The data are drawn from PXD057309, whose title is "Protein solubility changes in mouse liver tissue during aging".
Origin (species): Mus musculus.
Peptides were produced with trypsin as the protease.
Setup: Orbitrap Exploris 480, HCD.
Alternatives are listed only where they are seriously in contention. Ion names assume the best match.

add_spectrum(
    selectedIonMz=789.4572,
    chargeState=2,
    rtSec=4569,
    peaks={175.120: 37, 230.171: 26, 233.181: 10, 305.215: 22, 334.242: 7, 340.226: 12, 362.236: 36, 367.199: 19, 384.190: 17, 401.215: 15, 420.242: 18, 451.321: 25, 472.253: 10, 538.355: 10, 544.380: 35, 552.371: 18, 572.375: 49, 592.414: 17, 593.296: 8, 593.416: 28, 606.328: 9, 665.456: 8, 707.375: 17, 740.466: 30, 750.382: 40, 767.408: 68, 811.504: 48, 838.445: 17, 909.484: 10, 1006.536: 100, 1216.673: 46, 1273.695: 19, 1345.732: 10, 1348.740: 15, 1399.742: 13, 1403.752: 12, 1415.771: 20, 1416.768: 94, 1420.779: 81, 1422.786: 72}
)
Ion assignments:
mz,ion
175.120,y1
401.215,y3
472.253,y4
767.408,y7
838.445,y8
909.484,y9
1006.536,y10
1216.673,y12
362.236,b1
572.375,b3
740.466,b5
811.504,b6
384.190,y3-NH3
750.382,y7-NH3
334.242,a1
544.380,a3
367.199,int(APPT)
593.296,int(PPTAPE)
305.215,intact tag
Leading candidate: (tmtpro)-GPLPAAPPTAPER [very strong, 99%]
Modifications: a TMTpro tag on the N-terminus; Chemical formula: C65[13C]7H117N17[15N]2O20; Calculated monoisotopic mass: 1576.8898 Da; Mass error: +6.4 ppm; Bonds covered: 8 of 12; From protein: Reticulon-4 (Rtn4, Q99P72); Protein's organism: Mus musculus; Measured neutral mass: 1576.900 Da; Order not fixed by the main ion series: P2-L3, P7-T9, P11-E12